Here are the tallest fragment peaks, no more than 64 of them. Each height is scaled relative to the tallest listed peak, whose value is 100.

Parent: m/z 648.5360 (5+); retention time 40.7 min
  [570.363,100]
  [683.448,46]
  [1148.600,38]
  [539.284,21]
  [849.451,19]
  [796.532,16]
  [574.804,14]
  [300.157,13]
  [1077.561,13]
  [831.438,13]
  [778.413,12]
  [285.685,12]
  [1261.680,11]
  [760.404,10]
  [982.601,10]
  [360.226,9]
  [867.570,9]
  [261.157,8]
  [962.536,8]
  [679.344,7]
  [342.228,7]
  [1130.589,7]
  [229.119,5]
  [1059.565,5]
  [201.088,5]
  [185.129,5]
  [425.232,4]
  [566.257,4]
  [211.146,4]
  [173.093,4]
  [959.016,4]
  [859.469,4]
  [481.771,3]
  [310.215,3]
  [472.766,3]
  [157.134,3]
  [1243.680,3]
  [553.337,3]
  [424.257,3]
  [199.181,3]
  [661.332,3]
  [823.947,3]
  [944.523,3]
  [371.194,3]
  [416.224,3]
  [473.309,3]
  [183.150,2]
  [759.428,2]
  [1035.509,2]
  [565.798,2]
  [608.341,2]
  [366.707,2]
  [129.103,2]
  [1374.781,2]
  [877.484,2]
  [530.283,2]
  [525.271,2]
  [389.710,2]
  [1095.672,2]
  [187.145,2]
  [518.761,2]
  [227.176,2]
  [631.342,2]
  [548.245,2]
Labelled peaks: 173.093: a2, 201.088: b2, 371.194: b4, 823.947: y14^2+, 859.469: y15^2+, 959.016: y17^2+
Top candidate: AELGEHDENITLAQAETMLGKDLLDKVER
Confidence: tentative, 60%
Measured neutral mass: 3237.644 Da
Probably co-isolated: EAVEHIVALDAILPIVNK, charge 3, m/z 648.71; its peaks: 261.157: y2, 300.157: b3, 360.226: y3, 473.309: y4, 566.257: b5, 570.363: y5, 679.344: b6, 683.448: y6, 778.413: b7, 796.532: y7, 849.451: b8, 867.570: y8, 962.536: b9, 982.601: y9, 1077.561: b10, 1148.600: b11, 1261.680: b12

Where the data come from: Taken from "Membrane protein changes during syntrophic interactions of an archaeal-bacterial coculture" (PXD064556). The study covers Nitratidesulfovibrio vulgaris str. Hildenborough and Methanococcus maripaludis S2. Sample conditions: material: whole cells; medium: CCMA medium, anaerobic, 37 °C; time: stationary phase. The digesting enzyme was trypsin. Fragmentation by HCD; spectra measured on Orbitrap Exploris 480.